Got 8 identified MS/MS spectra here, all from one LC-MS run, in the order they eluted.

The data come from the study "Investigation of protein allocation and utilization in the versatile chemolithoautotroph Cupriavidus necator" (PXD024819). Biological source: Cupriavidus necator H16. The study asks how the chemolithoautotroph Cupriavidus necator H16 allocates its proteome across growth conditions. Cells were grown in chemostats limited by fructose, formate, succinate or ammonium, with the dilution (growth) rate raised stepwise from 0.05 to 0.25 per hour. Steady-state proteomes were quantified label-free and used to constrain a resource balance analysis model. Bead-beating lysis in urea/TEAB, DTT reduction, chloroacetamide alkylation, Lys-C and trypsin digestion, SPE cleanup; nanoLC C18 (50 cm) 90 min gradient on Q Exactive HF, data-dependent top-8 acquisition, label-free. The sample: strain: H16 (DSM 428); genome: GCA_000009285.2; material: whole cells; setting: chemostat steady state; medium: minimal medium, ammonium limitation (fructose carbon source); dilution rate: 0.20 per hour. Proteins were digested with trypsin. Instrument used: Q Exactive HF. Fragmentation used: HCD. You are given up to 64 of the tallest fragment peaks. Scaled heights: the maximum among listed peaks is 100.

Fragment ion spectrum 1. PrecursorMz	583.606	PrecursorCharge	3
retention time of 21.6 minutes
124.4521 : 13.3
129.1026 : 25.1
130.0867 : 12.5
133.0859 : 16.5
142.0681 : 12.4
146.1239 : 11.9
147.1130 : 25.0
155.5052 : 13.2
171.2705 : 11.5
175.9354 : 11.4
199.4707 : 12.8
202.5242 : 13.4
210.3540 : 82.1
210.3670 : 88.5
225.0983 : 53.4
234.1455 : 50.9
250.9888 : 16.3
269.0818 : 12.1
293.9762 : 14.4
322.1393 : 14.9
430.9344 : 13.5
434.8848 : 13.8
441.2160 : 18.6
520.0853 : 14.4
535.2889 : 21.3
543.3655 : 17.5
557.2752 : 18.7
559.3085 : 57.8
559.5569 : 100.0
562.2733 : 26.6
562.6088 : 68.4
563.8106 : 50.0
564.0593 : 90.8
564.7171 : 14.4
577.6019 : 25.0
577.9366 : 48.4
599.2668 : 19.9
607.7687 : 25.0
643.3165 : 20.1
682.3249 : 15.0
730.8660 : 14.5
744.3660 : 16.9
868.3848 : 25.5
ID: HSAYIATHADM(ox)PGFSK
Posterior probability: 99%
Share of listed intensity explained: 34% | Backbone bonds with an ion: 8 of 15 | From protein: Exopolyphosphatase (ppx, Q0K8Z6)
Marked peaks:
124.4521 : 13.3 [none]
129.1026 : 25.1 [y1-H2O]
130.0867 : 12.5 [y1-NH3]
133.0859 : 16.5 [none]
142.0681 : 12.4 [none]
146.1239 : 11.9 [none]
147.1130 : 25.0 [y1]
155.5052 : 13.2 [none]
171.2705 : 11.5 [none]
175.9354 : 11.4 [none]
199.4707 : 12.8 [none]
202.5242 : 13.4 [none]
210.3540 : 82.1 [none]
210.3670 : 88.5 [none]
225.0983 : 53.4 [b2]
234.1455 : 50.9 [y2]
250.9888 : 16.3 [none]
269.0818 : 12.1 [none]
293.9762 : 14.4 [none]
322.1393 : 14.9 [internal-SAY]
430.9344 : 13.5 [none]
434.8848 : 13.8 [none]
441.2160 : 18.6 [b8 2+]
520.0853 : 14.4 [none]
535.2889 : 21.3 [y5]
543.3655 : 17.5 [none]
557.2752 : 18.7 [none]
559.3085 : 57.8 [none]
559.5569 : 100.0 [none]
562.2733 : 26.6 [parent-CH4SO 3+]
562.6088 : 68.4 [none]
563.8106 : 50.0 [none]
564.0593 : 90.8 [none]
564.7171 : 14.4 [none]
577.6019 : 25.0 [parent-H2O 3+]
577.9366 : 48.4 [parent-NH3 3+]
599.2668 : 19.9 [none]
607.7687 : 25.0 [b11 2+]
643.3165 : 20.1 [b6]
682.3249 : 15.0 [y6]
730.8660 : 14.5 [none]
744.3660 : 16.9 [b7]
868.3848 : 25.5 [y8]

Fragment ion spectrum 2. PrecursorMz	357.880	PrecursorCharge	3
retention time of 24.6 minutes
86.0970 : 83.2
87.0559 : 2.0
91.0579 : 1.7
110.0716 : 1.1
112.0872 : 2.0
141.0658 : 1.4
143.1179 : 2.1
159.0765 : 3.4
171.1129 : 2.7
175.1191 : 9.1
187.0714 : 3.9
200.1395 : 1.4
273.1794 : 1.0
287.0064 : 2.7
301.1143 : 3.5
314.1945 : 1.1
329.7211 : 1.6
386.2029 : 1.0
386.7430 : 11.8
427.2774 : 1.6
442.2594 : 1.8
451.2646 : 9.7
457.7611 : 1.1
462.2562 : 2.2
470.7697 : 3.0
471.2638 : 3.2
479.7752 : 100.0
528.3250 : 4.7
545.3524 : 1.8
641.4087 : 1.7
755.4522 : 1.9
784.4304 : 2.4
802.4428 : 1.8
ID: IGENLTIRR
Posterior probability: 99%
Share of listed intensity explained: 94% | Backbone bonds with an ion: 6 of 8 | From protein: Elongation factor Ts (tsf, Q0KA17)
Marked peaks:
86.0970 : 83.2 [Imm-L/I]
87.0559 : 2.0 [Imm-N]
91.0579 : 1.7 [none]
110.0716 : 1.1 [none]
112.0872 : 2.0 [Imm-R-NH3]
141.0658 : 1.4 [none]
143.1179 : 2.1 [a2]
159.0765 : 3.4 [internal-GE-CO]
171.1129 : 2.7 [b2]
175.1191 : 9.1 [y1]
187.0714 : 3.9 [internal-GE]
200.1395 : 1.4 [none]
273.1794 : 1.0 [y4 2+]
287.0064 : 2.7 [none]
301.1143 : 3.5 [internal-GEN]
314.1945 : 1.1 [y2-NH3]
329.7211 : 1.6 [y5 2+]
386.2029 : 1.0 [none]
386.7430 : 11.8 [y6 2+]
427.2774 : 1.6 [y3-NH3]
442.2594 : 1.8 [y7-H2O 2+]
451.2646 : 9.7 [y7 2+]
457.7611 : 1.1 [none]
462.2562 : 2.2 [none]
470.7697 : 3.0 [y8-H2O 2+]
471.2638 : 3.2 [y8-NH3 2+]
479.7752 : 100.0 [y8 2+]
528.3250 : 4.7 [y4-NH3]
545.3524 : 1.8 [y4]
641.4087 : 1.7 [y5-NH3]
755.4522 : 1.9 [y6-NH3]
784.4304 : 2.4 [none]
802.4428 : 1.8 [none]

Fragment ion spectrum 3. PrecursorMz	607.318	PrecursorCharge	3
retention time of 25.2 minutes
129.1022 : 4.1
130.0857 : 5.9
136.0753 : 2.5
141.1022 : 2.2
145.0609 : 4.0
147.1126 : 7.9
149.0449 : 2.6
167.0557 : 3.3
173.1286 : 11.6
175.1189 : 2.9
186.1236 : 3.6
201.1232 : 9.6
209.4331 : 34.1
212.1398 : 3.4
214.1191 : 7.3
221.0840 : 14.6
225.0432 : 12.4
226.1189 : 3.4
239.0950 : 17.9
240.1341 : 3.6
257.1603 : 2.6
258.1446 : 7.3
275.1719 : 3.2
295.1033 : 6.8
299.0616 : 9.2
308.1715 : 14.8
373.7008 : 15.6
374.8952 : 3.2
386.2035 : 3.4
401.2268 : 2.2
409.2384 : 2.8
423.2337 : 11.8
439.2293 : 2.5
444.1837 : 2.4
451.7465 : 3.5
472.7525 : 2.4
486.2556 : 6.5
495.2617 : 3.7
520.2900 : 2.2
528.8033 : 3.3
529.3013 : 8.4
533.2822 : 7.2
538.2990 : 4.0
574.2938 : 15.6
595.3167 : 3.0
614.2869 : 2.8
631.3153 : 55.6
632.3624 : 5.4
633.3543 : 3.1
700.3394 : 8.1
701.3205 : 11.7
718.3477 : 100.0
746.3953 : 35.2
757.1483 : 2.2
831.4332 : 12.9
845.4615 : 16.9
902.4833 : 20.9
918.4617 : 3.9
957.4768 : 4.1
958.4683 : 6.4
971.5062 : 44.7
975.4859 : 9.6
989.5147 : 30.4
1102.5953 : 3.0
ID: VAHPQVNVGSLSGGNQQK
Posterior probability: 99%
Share of listed intensity explained: 77% | Backbone bonds with an ion: 11 of 17
Marked peaks:
129.1022 : 4.1 [y1-H2O]
130.0857 : 5.9 [y1-NH3]
136.0753 : 2.5 [none]
141.1022 : 2.2 [none]
145.0609 : 4.0 [internal-GS]
147.1126 : 7.9 [y1]
149.0449 : 2.6 [none]
167.0557 : 3.3 [none]
173.1286 : 11.6 [internal-SL-CO]
175.1189 : 2.9 [none]
186.1236 : 3.6 [internal-VN-CO]
201.1232 : 9.6 [internal-SL]
209.4331 : 34.1 [none]
212.1398 : 3.4 [none]
214.1191 : 7.3 [internal-VN]
221.0840 : 14.6 [none]
225.0432 : 12.4 [none]
226.1189 : 3.4 [internal-PQ]
239.0950 : 17.9 [none]
240.1341 : 3.6 [none]
257.1603 : 2.6 [y2-H2O]
258.1446 : 7.3 [y2-NH3]
275.1719 : 3.2 [y2]
295.1033 : 6.8 [none]
299.0616 : 9.2 [none]
308.1715 : 14.8 [b3]
373.7008 : 15.6 [b7 2+]
374.8952 : 3.2 [none]
386.2035 : 3.4 [y3-NH3]
401.2268 : 2.2 [none]
409.2384 : 2.8 [none]
423.2337 : 11.8 [b8 2+]
439.2293 : 2.5 [internal-PQVN]
444.1837 : 2.4 [none]
451.7465 : 3.5 [b9 2+]
472.7525 : 2.4 [none]
486.2556 : 6.5 [b10-H2O 2+]
495.2617 : 3.7 [b10 2+]
520.2900 : 2.2 [none]
528.8033 : 3.3 [none]
529.3013 : 8.4 [none]
533.2822 : 7.2 [b5]
538.2990 : 4.0 [internal-PQVNV]
574.2938 : 15.6 [y5]
595.3167 : 3.0 [b12 2+]
614.2869 : 2.8 [y6-NH3]
631.3153 : 55.6 [y6]
632.3624 : 5.4 [none]
633.3543 : 3.1 [none]
700.3394 : 8.1 [y7-H2O]
701.3205 : 11.7 [y7-NH3]
718.3477 : 100.0 [y7]
746.3953 : 35.2 [b7]
757.1483 : 2.2 [none]
831.4332 : 12.9 [y8]
845.4615 : 16.9 [b8]
902.4833 : 20.9 [b9]
918.4617 : 3.9 [y9]
957.4768 : 4.1 [y10-H2O]
958.4683 : 6.4 [none]
971.5062 : 44.7 [b10-H2O]
975.4859 : 9.6 [y10]
989.5147 : 30.4 [b10]
1102.5953 : 3.0 [b11]

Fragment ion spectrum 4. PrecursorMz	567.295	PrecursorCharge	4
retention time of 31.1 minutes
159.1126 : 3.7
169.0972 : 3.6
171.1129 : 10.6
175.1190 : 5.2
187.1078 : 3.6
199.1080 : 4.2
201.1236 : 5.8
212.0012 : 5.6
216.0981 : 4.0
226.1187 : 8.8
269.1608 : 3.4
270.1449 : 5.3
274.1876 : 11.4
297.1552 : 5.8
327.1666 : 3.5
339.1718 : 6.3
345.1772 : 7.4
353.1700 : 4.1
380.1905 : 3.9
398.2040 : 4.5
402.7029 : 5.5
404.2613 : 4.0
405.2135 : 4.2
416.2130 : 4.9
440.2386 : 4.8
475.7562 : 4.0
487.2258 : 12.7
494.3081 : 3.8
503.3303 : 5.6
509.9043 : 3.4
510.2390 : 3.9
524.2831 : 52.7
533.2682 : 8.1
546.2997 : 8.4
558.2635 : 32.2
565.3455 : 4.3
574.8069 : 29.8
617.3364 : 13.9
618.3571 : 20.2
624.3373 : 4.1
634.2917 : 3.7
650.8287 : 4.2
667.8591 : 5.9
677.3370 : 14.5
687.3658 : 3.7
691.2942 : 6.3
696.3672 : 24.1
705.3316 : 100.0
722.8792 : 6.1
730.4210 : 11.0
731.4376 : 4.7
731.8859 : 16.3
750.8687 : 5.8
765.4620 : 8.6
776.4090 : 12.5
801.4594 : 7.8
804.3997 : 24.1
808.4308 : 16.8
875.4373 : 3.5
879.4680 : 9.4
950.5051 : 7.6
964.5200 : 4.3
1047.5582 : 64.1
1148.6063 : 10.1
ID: SRGADAFVAGSVTPAAGGKYEVR
Posterior probability: 99%
Share of listed intensity explained: 75% | Backbone bonds with an ion: 14 of 22 | From protein: Tol-Pal system protein TolB (tolB, Q0K7W5)
Marked peaks:
159.1126 : 3.7 [internal-SV-CO]
169.0972 : 3.6 [internal-PA]
171.1129 : 10.6 [internal-VA]
175.1190 : 5.2 [y1]
187.1078 : 3.6 [internal-SV]
199.1080 : 4.2 [none]
201.1236 : 5.8 [internal-VT]
212.0012 : 5.6 [none]
216.0981 : 4.0 [internal-AGS]
226.1187 : 8.8 [none]
269.1608 : 3.4 [none]
270.1449 : 5.3 [y7 3+]
274.1876 : 11.4 [y2]
297.1552 : 5.8 [internal-PAAG]
327.1666 : 3.5 [none]
339.1718 : 6.3 [none]
345.1772 : 7.4 [internal-GSVT]
353.1700 : 4.1 [b7 2+]
380.1905 : 3.9 [none]
398.2040 : 4.5 [none]
402.7029 : 5.5 [b8 2+]
404.2613 : 4.0 [none]
405.2135 : 4.2 [none]
416.2130 : 4.9 [none]
440.2386 : 4.8 [y8 2+]
475.7562 : 4.0 [y9 2+]
487.2258 : 12.7 [b5]
494.3081 : 3.8 [none]
503.3303 : 5.6 [none]
509.9043 : 3.4 [none]
510.2390 : 3.9 [none]
524.2831 : 52.7 [y10 2+]
533.2682 : 8.1 [none]
546.2997 : 8.4 [none]
558.2635 : 32.2 [b6]
565.3455 : 4.3 [none]
574.8069 : 29.8 [y11 2+]
617.3364 : 13.9 [none]
618.3571 : 20.2 [none]
624.3373 : 4.1 [y12 2+]
634.2917 : 3.7 [none]
650.8287 : 4.2 [none]
667.8591 : 5.9 [y13 2+]
677.3370 : 14.5 [a7]
687.3658 : 3.7 [y14-H2O 2+]
691.2942 : 6.3 [none]
696.3672 : 24.1 [y14 2+]
705.3316 : 100.0 [b7]
722.8792 : 6.1 [y15-H2O 2+]
730.4210 : 11.0 [none]
731.4376 : 4.7 [none]
731.8859 : 16.3 [y15 2+]
750.8687 : 5.8 [none]
765.4620 : 8.6 [none]
776.4090 : 12.5 [a8]
801.4594 : 7.8 [none]
804.3997 : 24.1 [b8]
808.4308 : 16.8 [y7]
875.4373 : 3.5 [b9]
879.4680 : 9.4 [y8]
950.5051 : 7.6 [y9]
964.5200 : 4.3 [none]
1047.5582 : 64.1 [y10]
1148.6063 : 10.1 [y11]
Probable second peptide in the scan: TPAEYEYNIDVTRK, 3+, precursor 566.95. Ions: b2 199.1080, y3 404.2613, y4 503.3303, y5 618.3571, b6 691.2942, y6 731.4376

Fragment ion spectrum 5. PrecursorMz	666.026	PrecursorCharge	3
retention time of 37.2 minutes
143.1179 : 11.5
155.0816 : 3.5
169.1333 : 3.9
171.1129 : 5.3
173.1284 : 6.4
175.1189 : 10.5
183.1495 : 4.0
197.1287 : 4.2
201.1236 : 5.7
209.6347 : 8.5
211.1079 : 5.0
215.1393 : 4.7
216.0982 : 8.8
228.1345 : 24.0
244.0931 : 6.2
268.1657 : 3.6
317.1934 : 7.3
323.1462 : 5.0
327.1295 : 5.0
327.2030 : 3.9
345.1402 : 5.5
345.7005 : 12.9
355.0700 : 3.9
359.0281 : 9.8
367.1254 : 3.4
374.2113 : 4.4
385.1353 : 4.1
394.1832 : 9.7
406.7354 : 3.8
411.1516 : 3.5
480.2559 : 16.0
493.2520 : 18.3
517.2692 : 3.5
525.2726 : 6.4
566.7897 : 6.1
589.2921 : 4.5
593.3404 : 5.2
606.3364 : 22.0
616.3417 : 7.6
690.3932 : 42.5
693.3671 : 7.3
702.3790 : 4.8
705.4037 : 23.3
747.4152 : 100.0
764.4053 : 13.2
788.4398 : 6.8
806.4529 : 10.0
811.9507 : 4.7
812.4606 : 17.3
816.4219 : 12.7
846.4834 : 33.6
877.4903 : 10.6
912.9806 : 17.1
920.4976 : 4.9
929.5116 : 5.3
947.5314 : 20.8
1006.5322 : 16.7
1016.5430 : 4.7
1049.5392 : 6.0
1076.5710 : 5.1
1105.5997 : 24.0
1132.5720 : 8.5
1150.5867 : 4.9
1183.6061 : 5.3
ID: GQHAVIVTNETVGPLYAAR
Posterior probability: 99%
Share of listed intensity explained: 66% | Backbone bonds with an ion: 15 of 18 | From protein: 3-dehydroquinate synthase (aroB, Q0K669)
Marked peaks:
143.1179 : 11.5 [internal-AV-CO]
155.0816 : 3.5 [internal-GP]
169.1333 : 3.9 [none]
171.1129 : 5.3 [internal-AV]
173.1284 : 6.4 [internal-VT-CO]
175.1189 : 10.5 [y1]
183.1495 : 4.0 [none]
197.1287 : 4.2 [none]
201.1236 : 5.7 [internal-VT]
209.6347 : 8.5 [none]
211.1079 : 5.0 [none]
215.1393 : 4.7 [none]
216.0982 : 8.8 [internal-TN]
228.1345 : 24.0 [none]
244.0931 : 6.2 [internal-NE]
268.1657 : 3.6 [internal-GPL]
317.1934 : 7.3 [y3]
323.1462 : 5.0 [b3]
327.1295 : 5.0 [internal-TNE-H2O]
327.2030 : 3.9 [none]
345.1402 : 5.5 [internal-TNE]
345.7005 : 12.9 [y6 2+]
355.0700 : 3.9 [none]
359.0281 : 9.8 [none]
367.1254 : 3.4 [none]
374.2113 : 4.4 [y7 2+]
385.1353 : 4.1 [none]
394.1832 : 9.7 [b4]
406.7354 : 3.8 [none]
411.1516 : 3.5 [none]
480.2559 : 16.0 [y4]
493.2520 : 18.3 [b5]
517.2692 : 3.5 [none]
525.2726 : 6.4 [b10 2+]
566.7897 : 6.1 [b11-H2O 2+]
589.2921 : 4.5 [none]
593.3404 : 5.2 [y5]
606.3364 : 22.0 [b6]
616.3417 : 7.6 [none]
690.3932 : 42.5 [y6]
693.3671 : 7.3 [b14-H2O 2+]
702.3790 : 4.8 [none]
705.4037 : 23.3 [b7]
747.4152 : 100.0 [y7]
764.4053 : 13.2 [none]
788.4398 : 6.8 [b8-H2O]
806.4529 : 10.0 [b8]
811.9507 : 4.7 [none]
812.4606 : 17.3 [none]
816.4219 : 12.7 [none]
846.4834 : 33.6 [y8]
877.4903 : 10.6 [none]
912.9806 : 17.1 [none]
920.4976 : 4.9 [b9]
929.5116 : 5.3 [none]
947.5314 : 20.8 [y9]
1006.5322 : 16.7 [none]
1016.5430 : 4.7 [none]
1049.5392 : 6.0 [b10]
1076.5710 : 5.1 [y10]
1105.5997 : 24.0 [none]
1132.5720 : 8.5 [b11-H2O]
1150.5867 : 4.9 [b11]
1183.6061 : 5.3 [none]

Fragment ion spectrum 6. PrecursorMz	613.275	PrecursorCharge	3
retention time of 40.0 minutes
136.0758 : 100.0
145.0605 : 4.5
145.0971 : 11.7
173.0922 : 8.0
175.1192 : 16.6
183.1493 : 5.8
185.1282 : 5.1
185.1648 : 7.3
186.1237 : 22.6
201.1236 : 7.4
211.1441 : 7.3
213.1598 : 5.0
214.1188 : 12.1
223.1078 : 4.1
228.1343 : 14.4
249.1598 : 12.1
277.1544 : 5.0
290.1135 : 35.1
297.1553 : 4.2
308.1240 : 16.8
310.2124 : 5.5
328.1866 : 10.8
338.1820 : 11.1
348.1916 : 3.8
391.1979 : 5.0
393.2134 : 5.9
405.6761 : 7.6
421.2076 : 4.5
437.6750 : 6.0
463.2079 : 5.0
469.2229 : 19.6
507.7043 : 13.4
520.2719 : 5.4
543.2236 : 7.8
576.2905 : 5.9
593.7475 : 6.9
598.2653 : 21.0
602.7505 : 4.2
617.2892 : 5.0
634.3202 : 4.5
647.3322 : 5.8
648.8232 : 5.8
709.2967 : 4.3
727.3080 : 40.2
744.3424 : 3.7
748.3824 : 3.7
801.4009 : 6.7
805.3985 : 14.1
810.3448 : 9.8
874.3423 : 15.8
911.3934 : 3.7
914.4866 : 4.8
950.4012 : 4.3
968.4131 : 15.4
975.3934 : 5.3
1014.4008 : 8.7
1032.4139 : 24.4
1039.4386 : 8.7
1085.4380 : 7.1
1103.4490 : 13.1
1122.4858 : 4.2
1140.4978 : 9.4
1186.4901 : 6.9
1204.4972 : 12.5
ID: GSYLNVTAGTM(ox)EEMYR
Posterior probability: 99%
Share of listed intensity explained: 80% | Backbone bonds with an ion: 13 of 15
Marked peaks:
136.0758 : 100.0 [Imm-Y]
145.0605 : 4.5 [b2]
145.0971 : 11.7 [internal-TA-CO]
173.0922 : 8.0 [internal-TA]
175.1192 : 16.6 [y1]
183.1493 : 5.8 [none]
185.1282 : 5.1 [none]
185.1648 : 7.3 [none]
186.1237 : 22.6 [internal-NV-CO]
201.1236 : 7.4 [internal-VT]
211.1441 : 7.3 [none]
213.1598 : 5.0 [none]
214.1188 : 12.1 [internal-NV]
223.1078 : 4.1 [none]
228.1343 : 14.4 [internal-LN]
249.1598 : 12.1 [internal-YL-CO]
277.1544 : 5.0 [internal-YL]
290.1135 : 35.1 [b3-H2O]
297.1553 : 4.2 [none]
308.1240 : 16.8 [b3]
310.2124 : 5.5 [none]
328.1866 : 10.8 [none]
338.1820 : 11.1 [y2]
348.1916 : 3.8 [none]
391.1979 : 5.0 [internal-YLN]
393.2134 : 5.9 [a4]
405.6761 : 7.6 [y6-CH4SO 2+]
421.2076 : 4.5 [b4]
437.6750 : 6.0 [y6 2+]
463.2079 : 5.0 [none]
469.2229 : 19.6 [y3]
507.7043 : 13.4 [y8-H2O 2+]
520.2719 : 5.4 [none]
543.2236 : 7.8 [y9-H2O 2+]
576.2905 : 5.9 [none]
593.7475 : 6.9 [y10-H2O 2+]
598.2653 : 21.0 [y4]
602.7505 : 4.2 [y10 2+]
617.2892 : 5.0 [b6-NH3]
634.3202 : 4.5 [b6]
647.3322 : 5.8 [none]
648.8232 : 5.8 [none]
709.2967 : 4.3 [none]
727.3080 : 40.2 [y5]
744.3424 : 3.7 [none]
748.3824 : 3.7 [none]
801.4009 : 6.7 [none]
805.3985 : 14.1 [none]
810.3448 : 9.8 [y6-CH4SO]
874.3423 : 15.8 [y6]
911.3934 : 3.7 [y7-CH4SO]
914.4866 : 4.8 [none]
950.4012 : 4.3 [none]
968.4131 : 15.4 [y8-CH4SO]
975.3934 : 5.3 [y7]
1014.4008 : 8.7 [y8-H2O]
1032.4139 : 24.4 [y8]
1039.4386 : 8.7 [none]
1085.4380 : 7.1 [y9-H2O]
1103.4490 : 13.1 [y9]
1122.4858 : 4.2 [none]
1140.4978 : 9.4 [y10-CH4SO]
1186.4901 : 6.9 [y10-H2O]
1204.4972 : 12.5 [y10]

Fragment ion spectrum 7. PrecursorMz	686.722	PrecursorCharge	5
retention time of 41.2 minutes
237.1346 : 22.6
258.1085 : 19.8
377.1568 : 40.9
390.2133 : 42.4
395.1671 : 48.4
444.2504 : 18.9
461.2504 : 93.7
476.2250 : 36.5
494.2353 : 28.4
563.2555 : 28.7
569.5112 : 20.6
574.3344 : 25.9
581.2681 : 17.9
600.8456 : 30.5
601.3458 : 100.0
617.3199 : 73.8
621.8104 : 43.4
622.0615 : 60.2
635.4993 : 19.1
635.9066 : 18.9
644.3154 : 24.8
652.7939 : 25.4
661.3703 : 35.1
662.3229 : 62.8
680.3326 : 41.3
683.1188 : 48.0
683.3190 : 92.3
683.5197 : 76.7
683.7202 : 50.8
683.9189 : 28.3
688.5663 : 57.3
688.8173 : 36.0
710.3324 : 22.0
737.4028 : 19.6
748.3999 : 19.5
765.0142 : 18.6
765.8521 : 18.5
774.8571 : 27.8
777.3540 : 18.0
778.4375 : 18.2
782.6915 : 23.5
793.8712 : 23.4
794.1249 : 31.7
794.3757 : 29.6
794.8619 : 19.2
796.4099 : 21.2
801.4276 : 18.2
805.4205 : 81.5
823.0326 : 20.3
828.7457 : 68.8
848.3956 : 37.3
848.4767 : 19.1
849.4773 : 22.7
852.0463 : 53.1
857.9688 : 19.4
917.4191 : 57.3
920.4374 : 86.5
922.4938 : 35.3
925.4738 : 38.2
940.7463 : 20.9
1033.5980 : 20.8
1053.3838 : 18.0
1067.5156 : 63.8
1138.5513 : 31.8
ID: EQHVSVPVSHFDEDKFESGHAFDGSSIAGWK
Posterior probability: 99%
Share of listed intensity explained: 55% | Backbone bonds with an ion: 19 of 30 | From protein: Glutamine synthetase (glnA1, Q0K990)
Marked peaks:
237.1346 : 22.6 [internal-HV]
258.1085 : 19.8 [b2]
377.1568 : 40.9 [b3-H2O]
390.2133 : 42.4 [y3]
395.1671 : 48.4 [b3]
444.2504 : 18.9 [none]
461.2504 : 93.7 [y4]
476.2250 : 36.5 [b4-H2O]
494.2353 : 28.4 [b4]
563.2555 : 28.7 [b5-H2O]
569.5112 : 20.6 [none]
574.3344 : 25.9 [y5]
581.2681 : 17.9 [b5]
600.8456 : 30.5 [none]
601.3458 : 100.0 [none]
617.3199 : 73.8 [none]
621.8104 : 43.4 [none]
622.0615 : 60.2 [none]
635.4993 : 19.1 [none]
635.9066 : 18.9 [none]
644.3154 : 24.8 [none]
652.7939 : 25.4 [none]
661.3703 : 35.1 [y6]
662.3229 : 62.8 [b6-H2O]
680.3326 : 41.3 [b6]
683.1188 : 48.0 [parent-H2O 5+]
683.3190 : 92.3 [parent-NH3 5+]
683.5197 : 76.7 [parent-NH3 5+ iso1]
683.7202 : 50.8 [parent-NH3 5+ iso2]
683.9189 : 28.3 [parent-NH3 5+ iso3]
688.5663 : 57.3 [none]
688.8173 : 36.0 [none]
710.3324 : 22.0 [y14 2+]
737.4028 : 19.6 [none]
748.3999 : 19.5 [y7]
765.0142 : 18.6 [none]
765.8521 : 18.5 [y15-H2O 2+]
774.8571 : 27.8 [y15 2+]
777.3540 : 18.0 [y21 3+]
778.4375 : 18.2 [none]
782.6915 : 23.5 [none]
793.8712 : 23.4 [none]
794.1249 : 31.7 [none]
794.3757 : 29.6 [none]
794.8619 : 19.2 [b14-H2O 2+]
796.4099 : 21.2 [none]
801.4276 : 18.2 [none]
805.4205 : 81.5 [y8]
823.0326 : 20.3 [y22 3+]
828.7457 : 68.8 [none]
848.3956 : 37.3 [y16 2+]
848.4767 : 19.1 [none]
849.4773 : 22.7 [none]
852.0463 : 53.1 [y23 3+]
857.9688 : 19.4 [none]
917.4191 : 57.3 [y25 3+]
920.4374 : 86.5 [none]
922.4938 : 35.3 [none]
925.4738 : 38.2 [none]
940.7463 : 20.9 [none]
1033.5980 : 20.8 [none]
1053.3838 : 18.0 [none]
1067.5156 : 63.8 [y10]
1138.5513 : 31.8 [y11]

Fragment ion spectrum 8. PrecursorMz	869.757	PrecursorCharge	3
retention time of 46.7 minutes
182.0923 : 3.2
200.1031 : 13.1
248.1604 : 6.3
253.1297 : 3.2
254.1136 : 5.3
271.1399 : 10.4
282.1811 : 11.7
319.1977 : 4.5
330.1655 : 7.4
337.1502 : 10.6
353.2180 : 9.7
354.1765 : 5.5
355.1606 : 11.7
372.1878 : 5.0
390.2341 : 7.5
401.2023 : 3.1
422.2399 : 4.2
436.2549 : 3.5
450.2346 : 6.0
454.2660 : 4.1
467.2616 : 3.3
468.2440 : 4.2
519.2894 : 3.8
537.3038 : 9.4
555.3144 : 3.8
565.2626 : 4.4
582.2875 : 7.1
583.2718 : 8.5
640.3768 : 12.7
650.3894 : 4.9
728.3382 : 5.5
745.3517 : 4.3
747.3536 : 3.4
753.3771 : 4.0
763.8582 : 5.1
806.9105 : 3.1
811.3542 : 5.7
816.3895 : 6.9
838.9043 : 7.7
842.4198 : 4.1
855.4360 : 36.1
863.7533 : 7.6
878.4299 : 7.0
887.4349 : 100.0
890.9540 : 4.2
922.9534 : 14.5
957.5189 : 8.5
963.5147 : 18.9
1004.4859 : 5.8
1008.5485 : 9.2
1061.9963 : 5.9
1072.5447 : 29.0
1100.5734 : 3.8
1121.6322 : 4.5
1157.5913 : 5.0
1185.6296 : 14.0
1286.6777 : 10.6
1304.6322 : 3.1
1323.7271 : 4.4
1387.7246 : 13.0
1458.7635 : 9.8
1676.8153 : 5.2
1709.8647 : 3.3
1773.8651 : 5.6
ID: QAATLDYAPPFQM(ox)GHPLSFEAATK
Posterior probability: 98%
Share of listed intensity explained: 63% | Backbone bonds with an ion: 16 of 23 | From protein: Aspartate aminotransferase family protein (aptA, Q0KEZ8)
Marked peaks:
182.0923 : 3.2 [b2-H2O]
200.1031 : 13.1 [b2]
248.1604 : 6.3 [y2]
253.1297 : 3.2 [b3-H2O]
254.1136 : 5.3 [b3-NH3]
271.1399 : 10.4 [b3]
282.1811 : 11.7 [none]
319.1977 : 4.5 [y3]
330.1655 : 7.4 [internal-TLD]
337.1502 : 10.6 [none]
353.2180 : 9.7 [none]
354.1765 : 5.5 [b4-H2O]
355.1606 : 11.7 [b4-NH3]
372.1878 : 5.0 [b4]
390.2341 : 7.5 [y4]
401.2023 : 3.1 [internal-ATLD]
422.2399 : 4.2 [none]
436.2549 : 3.5 [none]
450.2346 : 6.0 [none]
454.2660 : 4.1 [none]
467.2616 : 3.3 [b5-H2O]
468.2440 : 4.2 [b5-NH3]
519.2894 : 3.8 [none]
537.3038 : 9.4 [none]
555.3144 : 3.8 [none]
565.2626 : 4.4 [none]
582.2875 : 7.1 [b6-H2O]
583.2718 : 8.5 [b6-NH3]
640.3768 : 12.7 [none]
650.3894 : 4.9 [none]
728.3382 : 5.5 [none]
745.3517 : 4.3 [b7-H2O]
747.3536 : 3.4 [none]
753.3771 : 4.0 [y7]
763.8582 : 5.1 [none]
806.9105 : 3.1 [y15-CH4SO 2+]
811.3542 : 5.7 [none]
816.3895 : 6.9 [b8-H2O]
838.9043 : 7.7 [y15 2+]
842.4198 : 4.1 [none]
855.4360 : 36.1 [y16-CH4SO 2+]
863.7533 : 7.6 [parent-H2O 3+]
878.4299 : 7.0 [y16-H2O 2+]
887.4349 : 100.0 [y16 2+]
890.9540 : 4.2 [y17-CH4SO 2+]
922.9534 : 14.5 [y17 2+]
957.5189 : 8.5 [none]
963.5147 : 18.9 [y9]
1004.4859 : 5.8 [y18 2+]
1008.5485 : 9.2 [none]
1061.9963 : 5.9 [y19 2+]
1072.5447 : 29.0 [none]
1100.5734 : 3.8 [y10]
1121.6322 : 4.5 [none]
1157.5913 : 5.0 [y11]
1185.6296 : 14.0 [none]
1286.6777 : 10.6 [none]
1304.6322 : 3.1 [y12]
1323.7271 : 4.4 [none]
1387.7246 : 13.0 [none]
1458.7635 : 9.8 [none]
1676.8153 : 5.2 [y15]
1709.8647 : 3.3 [y16-CH4SO]
1773.8651 : 5.6 [y16]